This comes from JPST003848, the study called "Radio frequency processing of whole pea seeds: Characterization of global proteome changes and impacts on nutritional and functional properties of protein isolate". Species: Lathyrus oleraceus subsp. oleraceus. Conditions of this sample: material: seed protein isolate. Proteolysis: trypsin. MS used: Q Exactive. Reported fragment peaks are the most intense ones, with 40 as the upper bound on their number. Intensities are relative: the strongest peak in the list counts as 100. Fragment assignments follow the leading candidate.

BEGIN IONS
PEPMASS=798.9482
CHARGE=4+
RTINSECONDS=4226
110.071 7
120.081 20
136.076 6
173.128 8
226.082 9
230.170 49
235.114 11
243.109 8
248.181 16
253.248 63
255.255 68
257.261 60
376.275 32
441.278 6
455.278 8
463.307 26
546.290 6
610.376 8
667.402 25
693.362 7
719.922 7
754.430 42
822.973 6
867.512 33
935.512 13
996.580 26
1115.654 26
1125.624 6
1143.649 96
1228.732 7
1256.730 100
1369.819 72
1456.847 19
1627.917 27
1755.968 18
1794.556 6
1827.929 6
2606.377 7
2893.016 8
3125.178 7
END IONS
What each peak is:
| m/z | ion |
|---|---|
| 376.28 | y1 +K(+229.16) |
| 463.31 | y2 +S |
| 610.38 | y3 +F |
| 667.40 | y4 +G |
| 754.43 | y5 +S |
| 867.51 | y6 +L |
| 455.28 | b6(2+) |
| 996.58 | b7 +S |
| 1143.65 | b8 +F |
| 1256.73 | b9 +L |
| 1369.82 | b10 +L |
| 1456.85 | b11 +S |
| 1627.92 | b13 +GN |
| 1755.97 | b14 +Q |
| 935.51 | b15(2+) +N |
| 719.92 | b11-H2O(2+) |
| 1115.65 | a8 |
| 1228.73 | a9 |
| 243.11 | int. NQ |
| 120.08 | F immonium |
| 230.17 | cleaved tag |
Rank 1: (+229.16)-RPGQIQSFLLSGNQNQQSILSGFSK(+229.16)
Certainty: 0.50
Next best: (+229.16)-RPGQLQSFLLSGNQNQQSILSGFSK(+229.16) 0.50
The I/L forms fit the peaks equally well.
Precursor neutral mass: 3191.764 Da